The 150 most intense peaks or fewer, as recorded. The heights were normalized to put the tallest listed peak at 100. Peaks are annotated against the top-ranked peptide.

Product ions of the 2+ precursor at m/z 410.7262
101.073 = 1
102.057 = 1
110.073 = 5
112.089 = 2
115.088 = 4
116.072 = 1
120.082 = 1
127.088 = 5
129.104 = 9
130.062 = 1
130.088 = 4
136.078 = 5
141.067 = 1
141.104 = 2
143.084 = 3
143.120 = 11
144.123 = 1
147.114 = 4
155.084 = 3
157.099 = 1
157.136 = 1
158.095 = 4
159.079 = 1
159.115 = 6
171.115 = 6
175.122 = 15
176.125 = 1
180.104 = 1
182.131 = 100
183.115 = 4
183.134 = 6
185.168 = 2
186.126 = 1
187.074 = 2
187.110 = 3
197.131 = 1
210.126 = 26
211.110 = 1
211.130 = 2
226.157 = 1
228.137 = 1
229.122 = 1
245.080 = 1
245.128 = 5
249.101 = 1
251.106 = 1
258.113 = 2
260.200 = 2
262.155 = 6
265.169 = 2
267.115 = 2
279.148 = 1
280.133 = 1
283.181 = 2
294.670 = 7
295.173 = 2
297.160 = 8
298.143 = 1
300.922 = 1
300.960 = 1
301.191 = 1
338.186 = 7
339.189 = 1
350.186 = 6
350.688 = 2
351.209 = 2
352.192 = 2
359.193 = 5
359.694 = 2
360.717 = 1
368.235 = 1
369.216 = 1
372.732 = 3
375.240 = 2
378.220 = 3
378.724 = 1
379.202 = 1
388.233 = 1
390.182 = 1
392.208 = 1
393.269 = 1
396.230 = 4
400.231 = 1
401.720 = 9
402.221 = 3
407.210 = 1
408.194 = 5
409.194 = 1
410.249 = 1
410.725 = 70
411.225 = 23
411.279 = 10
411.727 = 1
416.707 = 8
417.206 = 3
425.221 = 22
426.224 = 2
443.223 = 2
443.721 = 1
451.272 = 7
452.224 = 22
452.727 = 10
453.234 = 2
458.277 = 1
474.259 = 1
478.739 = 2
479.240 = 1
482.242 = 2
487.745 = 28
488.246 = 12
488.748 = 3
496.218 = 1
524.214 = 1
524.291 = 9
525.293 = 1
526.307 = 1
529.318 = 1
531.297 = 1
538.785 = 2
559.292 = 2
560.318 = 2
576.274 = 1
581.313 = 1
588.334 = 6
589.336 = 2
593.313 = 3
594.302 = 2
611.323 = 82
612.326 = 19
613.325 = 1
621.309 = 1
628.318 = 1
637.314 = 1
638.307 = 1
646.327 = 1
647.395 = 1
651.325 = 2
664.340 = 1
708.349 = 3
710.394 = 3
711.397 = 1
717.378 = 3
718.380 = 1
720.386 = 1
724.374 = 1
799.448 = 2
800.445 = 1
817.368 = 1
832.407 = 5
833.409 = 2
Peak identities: none made
First choice: no peptide assigned

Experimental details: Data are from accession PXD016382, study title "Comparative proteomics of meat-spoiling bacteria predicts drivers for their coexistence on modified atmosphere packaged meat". Sample conditions: material: bacterial cells; medium: meat simulation medium; time: exponential growth phase. Digestion: trypsin. The measurements used Q Exactive HF-X as the mass spectrometer and HCD for fragmentation.